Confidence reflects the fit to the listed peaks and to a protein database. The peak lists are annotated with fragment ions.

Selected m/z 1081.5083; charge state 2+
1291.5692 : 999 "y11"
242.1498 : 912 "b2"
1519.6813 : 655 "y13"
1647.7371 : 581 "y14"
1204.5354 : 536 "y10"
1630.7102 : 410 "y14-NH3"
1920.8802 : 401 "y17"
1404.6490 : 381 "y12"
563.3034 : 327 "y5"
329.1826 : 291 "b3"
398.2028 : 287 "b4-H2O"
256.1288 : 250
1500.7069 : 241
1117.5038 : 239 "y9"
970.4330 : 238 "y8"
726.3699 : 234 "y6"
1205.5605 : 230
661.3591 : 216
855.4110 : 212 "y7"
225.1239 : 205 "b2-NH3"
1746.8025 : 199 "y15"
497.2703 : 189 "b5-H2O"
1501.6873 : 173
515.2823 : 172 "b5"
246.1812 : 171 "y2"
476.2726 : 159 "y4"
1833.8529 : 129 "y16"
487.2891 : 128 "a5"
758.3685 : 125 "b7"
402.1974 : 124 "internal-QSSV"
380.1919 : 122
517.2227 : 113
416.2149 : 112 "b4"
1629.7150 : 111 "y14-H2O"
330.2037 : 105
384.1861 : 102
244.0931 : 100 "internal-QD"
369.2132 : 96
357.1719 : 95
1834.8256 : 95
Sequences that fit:
1. LQSSVQDLSSFDEYSTEVK: 99%
Mods: none; Molecular formula: C93H144N22O37; Calculated monoisotopic mass: 2161.0063 Da; Precursor mass error: -2.0 ppm; Backbone bonds with an ion: 15 of 18; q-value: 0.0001; Protein match: ATPase V1 complex subunit H C-terminal domain-containing protein (PSYICH_LOCUS10619, A0A9P0D3Q9); Residues: 375-393; Species: Psylliodes chrysocephalus; Measured neutral mass: 2161.002 Da; Order not fixed by the main ion series: L1-Q2, T16-E17, V18-K19

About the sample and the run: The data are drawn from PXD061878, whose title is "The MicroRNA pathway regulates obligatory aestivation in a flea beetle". Sample: Psylliodes chrysocephalus. Sample details: material: whole body, adult females (pool of 4). Digestion protease: trypsin. Mass spectrometer Q Exactive, fragmentation HCD.